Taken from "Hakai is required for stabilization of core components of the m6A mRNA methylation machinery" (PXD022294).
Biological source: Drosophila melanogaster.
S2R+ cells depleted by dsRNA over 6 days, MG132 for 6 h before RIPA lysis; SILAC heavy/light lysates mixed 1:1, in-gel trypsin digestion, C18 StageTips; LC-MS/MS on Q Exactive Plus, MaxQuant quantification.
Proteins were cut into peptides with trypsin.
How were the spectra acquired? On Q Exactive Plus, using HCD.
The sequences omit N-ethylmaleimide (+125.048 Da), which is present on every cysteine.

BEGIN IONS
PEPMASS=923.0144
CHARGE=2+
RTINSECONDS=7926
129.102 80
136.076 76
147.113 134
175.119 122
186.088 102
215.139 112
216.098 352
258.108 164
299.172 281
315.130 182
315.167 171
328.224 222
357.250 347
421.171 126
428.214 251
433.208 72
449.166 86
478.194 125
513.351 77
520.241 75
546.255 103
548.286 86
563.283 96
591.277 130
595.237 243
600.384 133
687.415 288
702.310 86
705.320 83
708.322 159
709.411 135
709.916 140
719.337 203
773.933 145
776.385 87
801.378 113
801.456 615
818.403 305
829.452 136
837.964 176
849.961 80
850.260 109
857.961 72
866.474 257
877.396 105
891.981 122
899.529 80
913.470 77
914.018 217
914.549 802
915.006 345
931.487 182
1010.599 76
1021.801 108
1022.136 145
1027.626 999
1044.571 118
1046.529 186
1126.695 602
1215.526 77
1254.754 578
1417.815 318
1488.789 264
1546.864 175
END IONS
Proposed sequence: IGQEYQVILNSSRPLK [very high]
Modified residues: none | Formula: C82H137N23O25 | Calculated monoisotopic mass: 1844.0156 Da | Precursor mass error: -0.7 ppm | Matched intensity: 76% | Backbone bonds with an ion: 14 of 15 | Protein match: TEP1-F (Tep4, M9PDR0) | Taxon: Drosophila melanogaster | Neutral mass: 1844.014 Da | Residues the ladder does not order: P14-L15
Interpreted peaks:
| m/z | ion |
|---|---|
| 147.113 | y1 |
| 357.250 | y3 |
| 513.351 | y4 |
| 600.384 | y5 |
| 687.415 | y6 |
| 801.456 | y7 |
| 914.549 | y8 |
| 1027.626 | y9 |
| 1126.695 | y10 |
| 1254.754 | y11 |
| 1417.815 | y12 |
| 709.411 | y12(2+) |
| 1546.864 | y13 |
| 773.933 | y13(2+) |
| 837.964 | y14(2+) |
| 866.474 | y15(2+) |
| 299.172 | b3 |
| 428.214 | b4 |
| 591.277 | b5 |
| 719.337 | b6 |
| 818.403 | b7 |
| 931.487 | b8 |
| 1044.571 | b9 |
| 1488.789 | b13 |
| 849.961 | b15(2+) |
| 129.102 | y1-H2O |
| 1010.599 | y9-NH3 |
| 829.452 | y14-NH3(2+) |
| 857.961 | y15-NH3(2+) |
| 702.310 | b6-NH3 |
| 801.378 | b7-NH3 |
| 913.470 | b8-H2O |
| 563.283 | a5 |
| 914.018 | p-H2O(2+) |
| 186.088 | int. GQ |
| 258.108 | int. QE |
| 315.130 | int. GQE |
| 315.167 | int. LNS |
| 421.171 | int. QEY |
| 478.194 | int. GQEY |
| 520.241 | int. EYQV |
| 136.076 | Y immonium |
| 709.916 | y12(2+) M+1 |